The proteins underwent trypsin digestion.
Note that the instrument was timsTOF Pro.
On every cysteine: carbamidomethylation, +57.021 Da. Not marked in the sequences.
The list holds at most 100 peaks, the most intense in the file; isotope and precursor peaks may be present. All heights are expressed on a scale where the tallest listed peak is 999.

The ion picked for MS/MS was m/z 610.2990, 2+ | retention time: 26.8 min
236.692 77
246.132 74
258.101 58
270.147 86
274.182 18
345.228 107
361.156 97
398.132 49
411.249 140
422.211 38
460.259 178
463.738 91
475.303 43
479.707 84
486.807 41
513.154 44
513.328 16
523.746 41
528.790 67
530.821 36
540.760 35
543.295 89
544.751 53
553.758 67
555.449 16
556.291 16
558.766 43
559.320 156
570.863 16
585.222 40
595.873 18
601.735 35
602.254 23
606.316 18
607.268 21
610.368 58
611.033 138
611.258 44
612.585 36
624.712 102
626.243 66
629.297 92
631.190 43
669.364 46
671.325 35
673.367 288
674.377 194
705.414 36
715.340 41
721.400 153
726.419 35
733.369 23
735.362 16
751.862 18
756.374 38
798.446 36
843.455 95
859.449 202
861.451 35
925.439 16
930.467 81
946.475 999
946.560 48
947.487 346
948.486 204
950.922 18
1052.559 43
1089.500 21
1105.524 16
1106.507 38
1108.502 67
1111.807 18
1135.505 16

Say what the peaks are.
345.23 -> y(3) +GLR | 460.26 -> y(4) +D | 559.32 -> y(5) +V | 673.37 -> y(6) +N | 859.45 -> y(7) +W | 946.48 -> y(8) +S | 1106.51 -> y(9) +C | 553.76 -> y(9)(2+) | 361.16 -> b(3) +ICS | 1089.50 -> y(9)-NH3 | 544.75 -> y(9)-H2O(2+) | 246.13 -> a(2) | 947.49 -> y(8) isotope | 948.49 -> y(8) 2nd isotope

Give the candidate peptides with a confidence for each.
1) ICSWNVDGLR (0.99)

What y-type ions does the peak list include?
y3, y4, y5, y6, y7, y8 and y9.

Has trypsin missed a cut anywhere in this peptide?
Missed cleavages: none.

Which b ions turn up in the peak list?
b3.

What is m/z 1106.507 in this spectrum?
m/z 1106.507 corresponds to y(9), i.e. the last 9 residues (CSWNVDGLR), charge 1+.